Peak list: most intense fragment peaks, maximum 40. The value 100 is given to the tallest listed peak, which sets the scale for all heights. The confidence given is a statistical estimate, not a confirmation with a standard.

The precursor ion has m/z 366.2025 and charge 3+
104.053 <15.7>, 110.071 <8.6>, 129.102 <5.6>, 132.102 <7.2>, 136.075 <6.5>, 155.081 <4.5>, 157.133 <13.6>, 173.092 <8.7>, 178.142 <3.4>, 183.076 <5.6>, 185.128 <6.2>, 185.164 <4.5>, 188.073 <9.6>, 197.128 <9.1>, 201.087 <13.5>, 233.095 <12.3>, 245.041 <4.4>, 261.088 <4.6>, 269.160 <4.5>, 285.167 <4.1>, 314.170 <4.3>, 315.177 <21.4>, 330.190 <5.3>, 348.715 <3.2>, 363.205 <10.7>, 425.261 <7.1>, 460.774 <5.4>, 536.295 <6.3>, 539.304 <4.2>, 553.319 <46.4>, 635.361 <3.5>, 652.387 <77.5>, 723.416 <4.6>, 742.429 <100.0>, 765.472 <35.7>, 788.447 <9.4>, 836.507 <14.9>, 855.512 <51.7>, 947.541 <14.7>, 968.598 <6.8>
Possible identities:
#1 MEALVQRHL [near certain]
Modifications: none
Chemical formula: C47H81N15O13S
Matched intensity: 54%
Cleavages seen: 7 of 8
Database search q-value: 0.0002
From protein: FH1/FH2 domain-containing protein 1 (FHOD1, Q9Y613)
Measured neutral mass: 1095.586 Da
Assignments: 652.387 y(5); 553.319 y(4); 765.472 y(6); 104.053 imm. M; 836.507 y(7); 947.541 y(8)-H2O; 157.133 int(AL-CO); 201.087 int(EA); 233.095 a(2); 173.092 int(EA-CO); 110.071 imm. H; 132.102 y(1); 425.261 y(3); 536.295 y(4)-NH3; 185.128 int(AL); 183.076 int(EA-H2O); 261.088 b(2); 269.160 y(2); 314.170 int(EAL); 285.167 int(QR); 635.361 y(5)-NH3

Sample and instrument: Sample source (organism): Homo sapiens. Experimental condition: strain: C8166; material: T cell line cells; treatment: HIV-1 IIIB infection; extract: HLA class I-bound peptides (W6/32 immunoprecipitation). Enzyme field: none; sample not digested. Acquisition instrument: Orbitrap Fusion Lumos.